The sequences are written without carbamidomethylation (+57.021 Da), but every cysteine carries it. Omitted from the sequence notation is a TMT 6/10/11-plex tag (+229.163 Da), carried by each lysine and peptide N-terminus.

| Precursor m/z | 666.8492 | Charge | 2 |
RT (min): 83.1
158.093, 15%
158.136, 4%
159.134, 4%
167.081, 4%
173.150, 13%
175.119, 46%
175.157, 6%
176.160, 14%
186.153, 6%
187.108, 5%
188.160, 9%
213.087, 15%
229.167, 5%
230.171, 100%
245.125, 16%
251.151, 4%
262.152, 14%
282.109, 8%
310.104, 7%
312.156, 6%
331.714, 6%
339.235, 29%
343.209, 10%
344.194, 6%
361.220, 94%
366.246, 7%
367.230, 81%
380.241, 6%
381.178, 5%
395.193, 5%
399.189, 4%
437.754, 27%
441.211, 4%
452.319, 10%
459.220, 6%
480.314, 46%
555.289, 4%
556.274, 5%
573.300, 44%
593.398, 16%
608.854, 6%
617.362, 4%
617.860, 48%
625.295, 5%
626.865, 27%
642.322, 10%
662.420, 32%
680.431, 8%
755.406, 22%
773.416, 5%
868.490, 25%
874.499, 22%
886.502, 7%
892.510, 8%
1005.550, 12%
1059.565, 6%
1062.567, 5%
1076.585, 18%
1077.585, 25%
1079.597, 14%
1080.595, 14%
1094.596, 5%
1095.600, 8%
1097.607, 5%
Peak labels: 175.119 (y1), 262.152 (y2), 361.220 (y3), 573.300 (y5), 367.230 (b1), 480.314 (b2), 593.398 (b3), 158.093 (y1-NH3), 245.125 (y2-NH3), 343.209 (y3-H2O), 344.194 (y3-NH3), 459.220 (y4-NH3), 555.289 (y5-H2O), 556.274 (y5-NH3), 642.322 (y6-H3PO4), 755.406 (y7-H3PO4), 868.490 (y8-H3PO4), 662.420 (b4-H3PO4), 331.714 (b4-H3PO4²⁺), 380.241 (b5-H3PO4²⁺), 874.499 (b6-H3PO4), 437.754 (b6-H3PO4²⁺), 339.235 (a1), 452.319 (a2), 617.860 (prec-H3PO4²⁺), 187.108 (internal-VS), 213.087 (internal-PD), 312.156 (internal-PDV), 399.189 (internal-PDVS), 230.171 (intact tag)
Interpretation: HLLS[Phospho]PDVSR - confident
Modified residues: phosphorylation on S4; Formula: C52[13C]4H95N15[15N]O19P; Calculated mass: 1331.6802 Da; Share of listed intensity explained: 73%; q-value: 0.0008; Source protein: Voltage-dependent R-type calcium channel subunit alpha-1E (Cacna1e, Q61290); Position in protein: 2051-2059; Neutral mass: 1331.684 Da

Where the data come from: Source species: Mus musculus. Sample conditions: material: cultured cortical neurons; time: 14-15 days in vitro; medium: Basal Medium Eagle with B-27, FBS, glucose, L-glutamine; extract: phosphopeptide enrichment; mixed conditions: control vector (channels 126-128C) and Slk knockdown shRNA (channels 129N-131). Proteolysis: trypsin. The instrument in this experiment was Q Exactive; ions were fragmented by HCD.